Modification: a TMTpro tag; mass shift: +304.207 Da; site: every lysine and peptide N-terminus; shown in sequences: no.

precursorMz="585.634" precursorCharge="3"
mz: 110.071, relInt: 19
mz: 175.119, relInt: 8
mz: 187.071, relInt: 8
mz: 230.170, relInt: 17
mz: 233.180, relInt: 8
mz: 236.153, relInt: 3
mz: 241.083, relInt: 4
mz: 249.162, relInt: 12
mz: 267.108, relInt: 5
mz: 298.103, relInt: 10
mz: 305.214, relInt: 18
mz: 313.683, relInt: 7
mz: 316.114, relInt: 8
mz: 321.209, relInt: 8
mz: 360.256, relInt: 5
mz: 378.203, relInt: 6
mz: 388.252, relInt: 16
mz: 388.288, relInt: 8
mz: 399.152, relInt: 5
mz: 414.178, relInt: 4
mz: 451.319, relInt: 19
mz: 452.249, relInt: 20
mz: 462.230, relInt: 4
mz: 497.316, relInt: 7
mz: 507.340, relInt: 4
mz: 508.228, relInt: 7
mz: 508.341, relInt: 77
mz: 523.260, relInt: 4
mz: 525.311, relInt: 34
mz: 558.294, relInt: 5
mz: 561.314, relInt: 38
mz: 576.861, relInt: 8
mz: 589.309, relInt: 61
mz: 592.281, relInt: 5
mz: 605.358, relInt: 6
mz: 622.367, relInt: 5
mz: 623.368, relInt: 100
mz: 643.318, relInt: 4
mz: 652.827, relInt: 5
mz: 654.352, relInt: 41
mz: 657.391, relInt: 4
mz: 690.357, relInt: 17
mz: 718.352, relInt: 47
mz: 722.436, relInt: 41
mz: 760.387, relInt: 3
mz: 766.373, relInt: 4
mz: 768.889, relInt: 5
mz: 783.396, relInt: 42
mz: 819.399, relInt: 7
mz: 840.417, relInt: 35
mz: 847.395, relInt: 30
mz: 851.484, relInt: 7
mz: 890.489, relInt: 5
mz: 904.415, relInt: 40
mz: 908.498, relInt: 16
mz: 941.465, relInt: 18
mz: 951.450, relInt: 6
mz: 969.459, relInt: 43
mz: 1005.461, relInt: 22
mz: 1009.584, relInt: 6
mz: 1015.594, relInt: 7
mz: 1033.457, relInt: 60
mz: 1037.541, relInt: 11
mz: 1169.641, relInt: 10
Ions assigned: y1 +K 451.32 | y2 +G 508.34 | y3 +D 623.37 | y4 +V 722.44 | y5 +E 851.48 | y6 +G 908.50 | y7 +E 1037.54 | b1 +M(ox) 452.25 | b2 +H 589.31 | b3 +E 718.35 | b4 +E 847.40 | b5 +G 904.42 | b6 +E 1033.46 | y3-H2O 605.36 | y6-H2O 890.49 | y9-H2O++ 643.32 | b2-CH4SO 525.31 | b3-CH4SO 654.35 | b4-CH4SO 783.40 | b5-CH4SO 840.42 | b6-CH4SO 969.46 | b6-H2O++ 508.23 | a2 561.31 | a3 690.36 | a4 819.40 | a6 1005.46 | int. EG 187.07 | int. HE 267.11 | int. EEG-H2O 298.10 | int. EEG 316.11 | imm. H 110.07 | whole tag 305.21
Best candidate: M(ox)HEEGEVDGK - 98%
PTMs: oxidation on M1
Theoretical neutral mass: 1753.8802 Da
Matched intensity: 80%
Cleavages seen: 9 of 9
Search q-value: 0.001
Order not shown by the fragments: none

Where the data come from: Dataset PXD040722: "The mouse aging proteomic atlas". The sample analysed here came from Mus musculus. Recorded for this sample: strain: C57BL/6J; genotype: wild type; mixed in run: ages 6, 15, 24 and 30 months. Digest: trypsin. Tandem mass spectra were obtained on Orbitrap Fusion Lumos.